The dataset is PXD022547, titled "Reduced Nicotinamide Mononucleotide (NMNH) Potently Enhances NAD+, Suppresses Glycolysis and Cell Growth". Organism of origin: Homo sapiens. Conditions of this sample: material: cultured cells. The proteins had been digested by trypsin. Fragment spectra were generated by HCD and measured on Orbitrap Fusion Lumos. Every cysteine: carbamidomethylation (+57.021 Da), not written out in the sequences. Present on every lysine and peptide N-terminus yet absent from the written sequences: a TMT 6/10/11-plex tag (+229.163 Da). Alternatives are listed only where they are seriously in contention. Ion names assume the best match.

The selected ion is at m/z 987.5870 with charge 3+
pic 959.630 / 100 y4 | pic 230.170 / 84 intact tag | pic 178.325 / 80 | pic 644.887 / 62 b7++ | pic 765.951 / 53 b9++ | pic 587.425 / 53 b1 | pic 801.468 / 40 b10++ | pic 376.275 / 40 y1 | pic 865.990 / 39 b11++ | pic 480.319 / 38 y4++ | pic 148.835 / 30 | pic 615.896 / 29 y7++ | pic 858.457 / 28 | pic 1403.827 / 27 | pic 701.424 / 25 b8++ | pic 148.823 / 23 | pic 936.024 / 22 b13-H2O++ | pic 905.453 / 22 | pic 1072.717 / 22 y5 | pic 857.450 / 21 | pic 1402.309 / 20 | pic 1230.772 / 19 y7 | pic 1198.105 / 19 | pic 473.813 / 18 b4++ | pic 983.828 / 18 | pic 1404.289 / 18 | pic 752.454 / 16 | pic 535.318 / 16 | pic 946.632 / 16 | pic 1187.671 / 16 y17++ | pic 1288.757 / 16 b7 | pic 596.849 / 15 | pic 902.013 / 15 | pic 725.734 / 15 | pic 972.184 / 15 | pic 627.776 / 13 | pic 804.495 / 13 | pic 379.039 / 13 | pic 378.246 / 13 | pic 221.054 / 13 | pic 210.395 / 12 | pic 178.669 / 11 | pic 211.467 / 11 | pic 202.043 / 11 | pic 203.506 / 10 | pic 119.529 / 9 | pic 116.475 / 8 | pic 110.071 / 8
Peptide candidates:
1. KPYVLNDLEAEASLPEKK	0.99
PTMs: only the fixed ones
Molecular formula: C124[13C]16H230N26[15N]4O38
Explained intensity: 55%
Bond coverage: 10 of 17
Protein match: Nucleolar protein 16 (NOP16, Q9Y3C1)